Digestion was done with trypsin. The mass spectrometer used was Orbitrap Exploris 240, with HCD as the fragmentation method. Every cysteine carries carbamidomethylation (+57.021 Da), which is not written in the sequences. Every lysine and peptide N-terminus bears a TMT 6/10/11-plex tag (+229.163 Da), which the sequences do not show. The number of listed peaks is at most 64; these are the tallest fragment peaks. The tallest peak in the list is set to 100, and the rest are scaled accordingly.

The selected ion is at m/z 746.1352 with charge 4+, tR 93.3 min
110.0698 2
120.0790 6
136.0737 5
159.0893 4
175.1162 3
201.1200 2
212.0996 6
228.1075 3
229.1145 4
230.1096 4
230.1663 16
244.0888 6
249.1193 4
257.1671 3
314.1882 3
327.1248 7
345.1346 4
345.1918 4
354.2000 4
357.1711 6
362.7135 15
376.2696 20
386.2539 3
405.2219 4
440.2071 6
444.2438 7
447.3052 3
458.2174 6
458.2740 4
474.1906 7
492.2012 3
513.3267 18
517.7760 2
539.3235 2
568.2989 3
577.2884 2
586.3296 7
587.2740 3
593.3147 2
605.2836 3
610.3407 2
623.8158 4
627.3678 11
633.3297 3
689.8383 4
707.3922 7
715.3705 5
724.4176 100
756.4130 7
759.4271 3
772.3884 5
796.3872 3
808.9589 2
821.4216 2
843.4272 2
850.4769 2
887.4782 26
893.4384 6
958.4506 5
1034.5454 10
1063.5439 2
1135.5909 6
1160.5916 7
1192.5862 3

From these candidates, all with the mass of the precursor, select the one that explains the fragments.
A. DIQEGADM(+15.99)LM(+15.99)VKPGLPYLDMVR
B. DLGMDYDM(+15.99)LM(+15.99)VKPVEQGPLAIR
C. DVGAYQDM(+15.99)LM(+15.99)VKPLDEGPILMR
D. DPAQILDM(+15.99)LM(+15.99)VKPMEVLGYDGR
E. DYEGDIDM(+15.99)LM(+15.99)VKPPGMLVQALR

Best fit: A
Looking at matched b and y ions, we get 16 for A, 3 for B, 2 for C, 2 for D and 3 for E.

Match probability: 99%
Interpreted peaks: 175.1162: y1 +R, 405.2219: y3 +MV, 633.3297: y5 +LD, 796.3872: y6 +Y, 893.4384: y7 +P, 1063.5439: y9 +GL, 1160.5916: y10 +P, 759.4271: y11++ +K, 808.9589: y12++ +V, 345.1918: b1 +D, 458.2740: b2 +I, 586.3296: b3 +Q, 715.3705: b4 +E, 772.3884: b5 +G, 843.4272: b6 +A, 958.4506: b7 +D, 136.0737: imm. Y, 230.1663: intact tag